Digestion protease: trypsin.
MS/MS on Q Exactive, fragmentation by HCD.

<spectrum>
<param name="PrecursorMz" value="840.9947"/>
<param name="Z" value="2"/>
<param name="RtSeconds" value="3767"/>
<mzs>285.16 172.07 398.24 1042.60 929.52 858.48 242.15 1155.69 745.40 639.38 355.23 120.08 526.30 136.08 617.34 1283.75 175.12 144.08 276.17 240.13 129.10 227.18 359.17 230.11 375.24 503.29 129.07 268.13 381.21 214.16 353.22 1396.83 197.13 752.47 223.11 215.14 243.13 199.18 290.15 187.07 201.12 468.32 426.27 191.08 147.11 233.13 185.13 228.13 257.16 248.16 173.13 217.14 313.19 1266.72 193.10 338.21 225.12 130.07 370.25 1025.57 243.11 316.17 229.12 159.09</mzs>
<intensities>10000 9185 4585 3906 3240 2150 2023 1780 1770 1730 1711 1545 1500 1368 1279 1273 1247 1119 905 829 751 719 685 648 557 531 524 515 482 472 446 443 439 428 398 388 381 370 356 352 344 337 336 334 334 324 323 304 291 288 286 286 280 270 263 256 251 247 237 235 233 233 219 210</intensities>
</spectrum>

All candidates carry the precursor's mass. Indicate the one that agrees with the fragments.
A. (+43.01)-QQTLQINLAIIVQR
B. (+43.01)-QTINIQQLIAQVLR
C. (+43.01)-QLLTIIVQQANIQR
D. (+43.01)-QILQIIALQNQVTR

Choose D, (+43.01)-QILQIIALQNQVTR.

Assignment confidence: 0.90
Assignments: 175.12 (y1), 276.17 (y2), 375.24 (y3), 503.29 (y4), 617.34 (y5), 745.40 (y6), 858.48 (y7), 929.52 (y8), 1042.60 (y9), 1155.69 (y10), 1283.75 (y11), 1396.83 (y12), 172.07 (b1), 285.16 (b2), 398.24 (b3), 526.30 (b4), 639.38 (b5), 752.47 (b6), 1025.57 (y9-NH3), 1266.72 (y11-NH3), 268.13 (b2-NH3), 381.21 (b3-NH3), 144.08 (a1), 257.16 (a2), 370.25 (a3), 173.13 (internal VT-CO), 185.13 (internal IA), 199.18 (internal IL-CO), 201.12 (internal VT), 214.16 (internal LQ-CO), 227.18 (internal IL), 228.13 (internal QV), 242.15 (internal LQ), 243.11 (internal QN), 313.19 (internal ALQ), 355.23 (internal ILQ), 426.27 (internal QIIA), 468.32 (internal ILQI)